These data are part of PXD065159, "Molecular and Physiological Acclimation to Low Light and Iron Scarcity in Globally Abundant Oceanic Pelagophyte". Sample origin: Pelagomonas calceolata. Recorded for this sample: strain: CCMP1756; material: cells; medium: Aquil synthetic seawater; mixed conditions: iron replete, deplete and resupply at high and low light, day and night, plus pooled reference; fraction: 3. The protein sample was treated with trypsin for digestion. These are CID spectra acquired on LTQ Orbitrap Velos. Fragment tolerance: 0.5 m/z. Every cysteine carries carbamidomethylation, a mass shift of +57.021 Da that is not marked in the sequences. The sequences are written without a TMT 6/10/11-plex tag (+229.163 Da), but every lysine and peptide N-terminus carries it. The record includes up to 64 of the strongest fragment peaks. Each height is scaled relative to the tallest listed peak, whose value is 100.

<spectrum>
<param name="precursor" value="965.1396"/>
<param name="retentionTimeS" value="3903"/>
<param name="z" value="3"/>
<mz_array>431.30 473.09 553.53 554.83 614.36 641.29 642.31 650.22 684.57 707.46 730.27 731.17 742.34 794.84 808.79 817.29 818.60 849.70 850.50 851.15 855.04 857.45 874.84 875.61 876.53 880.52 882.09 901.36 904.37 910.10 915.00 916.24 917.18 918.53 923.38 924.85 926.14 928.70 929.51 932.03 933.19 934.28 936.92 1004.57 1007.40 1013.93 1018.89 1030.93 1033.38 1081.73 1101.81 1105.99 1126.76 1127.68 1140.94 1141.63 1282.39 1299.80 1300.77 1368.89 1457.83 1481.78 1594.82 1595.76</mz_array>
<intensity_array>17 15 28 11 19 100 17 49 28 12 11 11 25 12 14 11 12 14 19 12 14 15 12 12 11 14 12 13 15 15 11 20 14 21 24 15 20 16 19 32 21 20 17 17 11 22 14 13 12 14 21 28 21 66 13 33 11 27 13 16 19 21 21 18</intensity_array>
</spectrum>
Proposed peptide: AVAEEFGATDFLNPTDEDTPIQQR (90%)
Chemical formula: C123[13C]4H194N31[15N]O45
Error: -0.4 ppm
Share of listed intensity explained: 28%
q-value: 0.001
Measured neutral mass: 2892.397 Da
Residues the ladder does not order: A1-A8, T9-L12, P14-E17, P20-I21, Q22-R24
Matched peaks: y3+ 431.30; y5+ 641.29; y5+ isotope 642.31; y11++ 650.22; y12++ 707.46; y6+ 742.34; y7+ 857.45; b8+ 1004.57; b17++ 1018.89; y11+ 1299.80; y11+ isotope 1300.77; b13+ 1594.82; b13+ isotope 1595.76